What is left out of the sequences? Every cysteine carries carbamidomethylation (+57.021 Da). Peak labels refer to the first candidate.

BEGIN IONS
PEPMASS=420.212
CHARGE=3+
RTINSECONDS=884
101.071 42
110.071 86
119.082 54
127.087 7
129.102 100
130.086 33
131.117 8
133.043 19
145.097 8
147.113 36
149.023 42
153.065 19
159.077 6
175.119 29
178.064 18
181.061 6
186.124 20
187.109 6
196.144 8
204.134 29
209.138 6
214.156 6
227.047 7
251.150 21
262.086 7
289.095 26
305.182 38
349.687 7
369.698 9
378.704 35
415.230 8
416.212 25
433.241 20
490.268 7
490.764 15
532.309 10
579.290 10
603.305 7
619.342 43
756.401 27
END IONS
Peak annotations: 101.071 Q immonium; 110.071 H immonium; 129.102 y1-H2O+; 130.086 y1-NH3+; 133.043 C(cam) immonium; 147.113 y1+; 159.077 int(TG); 186.124 y2-H2O+; 187.109 y2-NH3+; 204.134 y2+; 251.150 int(LH); 262.086 b2+; 289.095 int(CQ); 305.182 y3+; 369.698 y7-H2O++; 378.704 y7++; 415.230 y4-H2O+; 416.212 y4-NH3+; 433.241 y4+; 490.268 y9-H2O++; 490.764 y9-NH3++; 532.309 y5+; 579.290 y10++; 619.342 y6+; 756.401 y7+
Interpretation: TCQLHSVQTGK
Assignment confidence: very high
Mods: only the fixed ones | Calculated monoisotopic mass: 1257.6136 Da | Backbone bonds with an ion: 9 of 10 | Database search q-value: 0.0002 | Protein match: Cystatin domain-containing protein (DPMN_051147, A0A9D4CHD3) | Protein positions: 85-95 | Organism: Dreissena polymorpha | Precursor neutral mass: 1257.614 Da

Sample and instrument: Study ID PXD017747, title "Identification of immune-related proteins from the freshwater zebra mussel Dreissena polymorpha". The sample was obtained from Dreissena polymorpha. Enzymatic digestion was performed using trypsin. These spectra were measured on Q Exactive HF.